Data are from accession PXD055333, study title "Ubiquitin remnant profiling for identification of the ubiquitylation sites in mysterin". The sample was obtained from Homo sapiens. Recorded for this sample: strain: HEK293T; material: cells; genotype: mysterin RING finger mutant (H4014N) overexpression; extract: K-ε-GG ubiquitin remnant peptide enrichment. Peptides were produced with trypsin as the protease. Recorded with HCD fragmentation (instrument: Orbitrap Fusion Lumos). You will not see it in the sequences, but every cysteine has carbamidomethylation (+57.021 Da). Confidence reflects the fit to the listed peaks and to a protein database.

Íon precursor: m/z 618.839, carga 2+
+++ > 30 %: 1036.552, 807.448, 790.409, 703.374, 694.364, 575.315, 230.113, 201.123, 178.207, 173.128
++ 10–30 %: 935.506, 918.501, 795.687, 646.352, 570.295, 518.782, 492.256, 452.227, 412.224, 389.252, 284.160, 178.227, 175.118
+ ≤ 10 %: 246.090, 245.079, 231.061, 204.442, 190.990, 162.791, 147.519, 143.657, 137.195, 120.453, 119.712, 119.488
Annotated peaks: y1 +R at 175.118, y3 +YN at 452.227, y4 +K[GG] at 694.364, y5 +I at 807.448, y6 +Q at 935.506, y7 +T at 1036.552, y7++ at 518.782, y8++ +I at 575.315, b2 +SI at 201.123, y5-NH3 at 790.409, b3-H2O at 284.160, b4-H2O at 412.224, a2 at 173.128, internal TQ at 230.113
What it could be:
#1 SITQIK[GG]YNR [99%]
Intensity explained: 70% | Cleavages seen: 7 of 8 | Protein's organism: Homo sapiens | Order not shown by the fragments: Y7-N8